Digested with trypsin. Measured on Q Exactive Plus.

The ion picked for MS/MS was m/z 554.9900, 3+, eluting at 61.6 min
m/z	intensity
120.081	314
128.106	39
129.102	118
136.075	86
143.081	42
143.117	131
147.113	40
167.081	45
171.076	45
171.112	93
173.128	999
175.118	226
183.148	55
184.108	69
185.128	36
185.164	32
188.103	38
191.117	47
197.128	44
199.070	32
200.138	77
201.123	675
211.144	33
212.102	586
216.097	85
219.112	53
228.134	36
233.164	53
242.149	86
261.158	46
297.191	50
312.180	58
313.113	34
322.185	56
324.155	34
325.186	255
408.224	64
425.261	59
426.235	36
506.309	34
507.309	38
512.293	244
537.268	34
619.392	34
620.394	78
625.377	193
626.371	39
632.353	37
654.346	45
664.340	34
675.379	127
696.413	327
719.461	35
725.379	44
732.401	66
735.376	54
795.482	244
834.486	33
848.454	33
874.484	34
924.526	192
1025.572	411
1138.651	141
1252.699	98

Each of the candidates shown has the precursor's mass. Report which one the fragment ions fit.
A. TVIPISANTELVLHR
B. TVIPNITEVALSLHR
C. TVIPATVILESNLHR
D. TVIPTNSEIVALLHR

B, sequence TVIPNITEVALSLHR. b and y ions matched in the spectrum: 6 for A, 13 for B, 7 for C and 6 for D.

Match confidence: confident, 99%
Labelled peaks: {"143.117": "VA-CO internal", "171.112": "VA internal", "173.128": "a2+", "175.118": "y1+", "183.148": "IP-CO internal", "184.108": "PN-CO internal", "185.128": "AL internal", "200.138": "NI-CO internal", "201.123": "b2+", "211.144": "IP internal", "212.102": "PN internal", "228.134": "NI internal", "312.180": "y2+", "325.186": "IPN internal", "425.261": "y3+", "426.235": "PNIT internal", "512.293": "y4+", "625.377": "y5+", "654.346": "PNITEV internal", "675.379": "y12++", "696.413": "y6+", "795.482": "y7+", "924.526": "y8+", "1025.572": "y9+", "1138.651": "y10+", "1252.699": "y11+"}